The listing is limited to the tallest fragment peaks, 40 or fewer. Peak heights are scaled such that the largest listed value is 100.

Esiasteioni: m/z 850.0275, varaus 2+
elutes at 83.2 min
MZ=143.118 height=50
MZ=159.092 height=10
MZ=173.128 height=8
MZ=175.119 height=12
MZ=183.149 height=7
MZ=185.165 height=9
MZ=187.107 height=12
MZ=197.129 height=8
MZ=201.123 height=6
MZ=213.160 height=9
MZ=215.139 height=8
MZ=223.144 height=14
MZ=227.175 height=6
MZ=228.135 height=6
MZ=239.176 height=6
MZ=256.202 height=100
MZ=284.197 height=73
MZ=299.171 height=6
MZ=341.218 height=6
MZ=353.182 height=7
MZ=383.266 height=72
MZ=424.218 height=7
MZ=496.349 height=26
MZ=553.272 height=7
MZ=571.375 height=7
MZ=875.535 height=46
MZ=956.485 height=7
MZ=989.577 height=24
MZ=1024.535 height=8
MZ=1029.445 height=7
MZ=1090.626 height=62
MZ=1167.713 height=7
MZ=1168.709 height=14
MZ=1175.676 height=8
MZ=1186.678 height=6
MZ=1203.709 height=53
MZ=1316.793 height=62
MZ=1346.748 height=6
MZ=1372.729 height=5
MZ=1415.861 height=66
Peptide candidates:
  (cam)-LLVILTNPTLLLYR 60%
  none of these 40%
Observed mass: 1698.040 Da
Assigned peaks:
MZ=143.118 height=50 label=a1
MZ=159.092 height=10 label=?
MZ=173.128 height=8 label=?
MZ=175.119 height=12 label=y1
MZ=183.149 height=7 label=?
MZ=185.165 height=9 label=LV-28 internal
MZ=187.107 height=12 label=?
MZ=197.129 height=8 label=LT-18 internal
MZ=201.123 height=6 label=?
MZ=213.160 height=9 label=LV internal
MZ=215.139 height=8 label=LT internal
MZ=223.144 height=14 label=?
MZ=227.175 height=6 label=IL internal
MZ=228.135 height=6 label=?
MZ=239.176 height=6 label=?
MZ=256.202 height=100 label=a2
MZ=284.197 height=73 label=b2
MZ=299.171 height=6 label=?
MZ=341.218 height=6 label=?
MZ=353.182 height=7 label=?
MZ=383.266 height=72 label=b3
MZ=424.218 height=7 label=?
MZ=496.349 height=26 label=b4
MZ=553.272 height=7 label=?
MZ=571.375 height=7 label=?
MZ=875.535 height=46 label=y7
MZ=956.485 height=7 label=?
MZ=989.577 height=24 label=y8
MZ=1024.535 height=8 label=?
MZ=1029.445 height=7 label=?
MZ=1090.626 height=62 label=y9
MZ=1167.713 height=7 label=?
MZ=1168.709 height=14 label=?
MZ=1175.676 height=8 label=?
MZ=1186.678 height=6 label=y10-17
MZ=1203.709 height=53 label=y10
MZ=1316.793 height=62 label=y11
MZ=1346.748 height=6 label=?
MZ=1372.729 height=5 label=?
MZ=1415.861 height=66 label=y12

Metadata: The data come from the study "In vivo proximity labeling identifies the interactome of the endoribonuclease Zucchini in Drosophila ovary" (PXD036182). Sample: Drosophila melanogaster. Proteolytic enzyme: trypsin. The peptide ions were fragmented by HCD; the mass spectrometer was Orbitrap Eclipse.